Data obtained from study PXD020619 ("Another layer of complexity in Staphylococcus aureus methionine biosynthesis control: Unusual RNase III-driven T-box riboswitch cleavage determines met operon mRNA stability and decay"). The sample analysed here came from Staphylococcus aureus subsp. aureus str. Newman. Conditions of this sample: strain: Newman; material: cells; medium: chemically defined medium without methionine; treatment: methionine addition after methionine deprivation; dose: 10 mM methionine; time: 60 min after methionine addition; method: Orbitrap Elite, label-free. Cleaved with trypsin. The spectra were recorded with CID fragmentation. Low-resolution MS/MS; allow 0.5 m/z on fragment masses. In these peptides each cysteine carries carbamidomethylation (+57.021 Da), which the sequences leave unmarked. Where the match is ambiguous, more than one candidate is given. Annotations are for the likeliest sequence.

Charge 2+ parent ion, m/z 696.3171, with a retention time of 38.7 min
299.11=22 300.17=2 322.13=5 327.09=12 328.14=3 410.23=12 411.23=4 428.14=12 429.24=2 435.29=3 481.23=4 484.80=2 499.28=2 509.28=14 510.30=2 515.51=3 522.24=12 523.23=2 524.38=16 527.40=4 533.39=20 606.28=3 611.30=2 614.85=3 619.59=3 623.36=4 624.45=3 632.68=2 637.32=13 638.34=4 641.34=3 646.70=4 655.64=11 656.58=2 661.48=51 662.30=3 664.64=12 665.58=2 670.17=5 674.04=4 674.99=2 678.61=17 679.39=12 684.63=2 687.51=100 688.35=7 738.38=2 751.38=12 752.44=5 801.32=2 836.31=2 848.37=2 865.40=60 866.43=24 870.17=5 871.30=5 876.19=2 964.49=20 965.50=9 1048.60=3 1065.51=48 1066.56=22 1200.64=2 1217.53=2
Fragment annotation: 299.11 a2, 322.13 y2, 327.09 b2, 410.23 b3-H2O, 411.23 b3-H2O isotope, 428.14 b3, 429.24 b3 isotope, 435.29 y3, 499.28 a4, 509.28 b4-H2O, 510.30 b4-H2O isotope, 522.24 y4, 523.23 y4 isotope, 524.38 y9-H2O++, 527.40 b4, 533.39 y9++, 614.85 y10++, 623.36 b5-H2O, 637.32 y5, 638.34 y5 isotope, 641.34 b5, 687.51 precursor-H2O++, 738.38 b6-NH3, 751.38 y6, 752.44 y6 isotope, 848.37 y7-NH3, 865.40 y7, 866.43 y7 isotope, 964.49 y8, 965.50 y8 isotope, 1065.51 y9, 1066.56 y9 isotope, 1200.64 b10-NH3, 1217.53 b10
Candidate: YYTVNNDSIM(ox)R (99%)
Bonds covered: 10 of 10 | Protein's organism: Staphylococcus aureus | Neutral mass: 1390.620 Da | Order taken from the database: none